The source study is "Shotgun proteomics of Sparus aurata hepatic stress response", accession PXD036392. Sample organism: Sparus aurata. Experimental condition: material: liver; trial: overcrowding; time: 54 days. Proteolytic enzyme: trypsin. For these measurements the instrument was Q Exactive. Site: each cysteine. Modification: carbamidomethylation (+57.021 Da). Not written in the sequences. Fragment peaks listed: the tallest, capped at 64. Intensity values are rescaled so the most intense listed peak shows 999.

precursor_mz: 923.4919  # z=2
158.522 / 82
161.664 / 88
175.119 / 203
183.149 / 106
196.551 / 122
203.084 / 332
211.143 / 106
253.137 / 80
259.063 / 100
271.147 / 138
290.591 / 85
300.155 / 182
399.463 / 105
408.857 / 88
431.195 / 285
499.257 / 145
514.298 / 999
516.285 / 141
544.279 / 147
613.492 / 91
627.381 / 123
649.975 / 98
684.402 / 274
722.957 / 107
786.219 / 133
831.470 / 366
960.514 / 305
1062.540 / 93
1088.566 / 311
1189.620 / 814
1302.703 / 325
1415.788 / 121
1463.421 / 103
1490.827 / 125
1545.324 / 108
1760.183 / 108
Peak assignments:
ion	m/z
y4+	514.30
y10+	1189.62
y7+	831.47
b2+	203.08
y11+	1302.70
y9+	1088.57
y8+	960.51
b4+	431.20
y6+	684.40
y1+	175.12
int(ALD)	300.16
b5+	544.28
a5+	516.29
y5+	627.38
y12+	1415.79
int(IP-CO)	183.15
int(IP)	211.14
Peptide call: MALDLLTQEFGIPIER 99%
Modified residues: none
Chemical formula: C83H136N20O25S
Explained intensity: 72%
Organism: Sparus aurata